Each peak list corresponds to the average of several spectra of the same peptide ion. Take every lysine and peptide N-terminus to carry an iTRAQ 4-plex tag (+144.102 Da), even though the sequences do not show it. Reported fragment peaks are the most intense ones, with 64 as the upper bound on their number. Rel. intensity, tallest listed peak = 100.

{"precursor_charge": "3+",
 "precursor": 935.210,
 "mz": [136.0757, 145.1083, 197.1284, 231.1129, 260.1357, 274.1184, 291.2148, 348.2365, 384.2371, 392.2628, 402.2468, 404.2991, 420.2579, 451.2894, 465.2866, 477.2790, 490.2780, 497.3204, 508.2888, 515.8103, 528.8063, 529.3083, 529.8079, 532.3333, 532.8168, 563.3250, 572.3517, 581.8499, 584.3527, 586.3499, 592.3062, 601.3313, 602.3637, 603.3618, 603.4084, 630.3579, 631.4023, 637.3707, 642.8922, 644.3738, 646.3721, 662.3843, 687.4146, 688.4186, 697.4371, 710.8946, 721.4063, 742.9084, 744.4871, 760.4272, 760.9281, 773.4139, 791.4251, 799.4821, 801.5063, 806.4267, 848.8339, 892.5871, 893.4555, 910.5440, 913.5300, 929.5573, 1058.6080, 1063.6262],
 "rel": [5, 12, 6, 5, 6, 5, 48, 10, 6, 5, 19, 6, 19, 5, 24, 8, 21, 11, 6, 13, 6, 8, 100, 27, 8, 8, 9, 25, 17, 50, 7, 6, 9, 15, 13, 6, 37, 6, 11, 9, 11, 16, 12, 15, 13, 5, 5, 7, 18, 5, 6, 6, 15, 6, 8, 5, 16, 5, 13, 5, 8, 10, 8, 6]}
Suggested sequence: DKVIGQEIIVEEVKEEIEK [99%]
Elemental formula: C114[13C]12H215N27[15N]4O39 | Monoisotopic mass: 2802.6077 Da | Intensity explained: 64% | Stretches of unproven order: E16-I17
Fragment ions: 145.1083 is whole tag; 260.1357 is b1+; 291.2148 is y1+; 402.2468 is y2-H2O+; 420.2579 is y2+; 465.2866 is b6++; 529.8079 is b7++; 532.3333 is b2+; 581.8499 is y7++; 586.3499 is b8++; 603.4084 is a3+; 630.3579 is int EEVK; 631.4023 is b3+; 637.3707 is y8-H2O++; 642.8922 is b9++; 644.3738 is y4-H2O+; 646.3721 is y8++; 662.3843 is y4+; 710.8946 is y9++; 744.4871 is b4+; 760.4272 is y10++; 760.9281 is y10++ isotope; 773.4139 is y5-H2O+; 791.4251 is y5+; 801.5063 is b5+; 848.8339 is y18+++; 929.5573 is b6+; 1058.6080 is b7+; 1063.6262 is y6+

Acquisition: Origin (species): Plasmodium falciparum. Note that fragmentation was by HCD.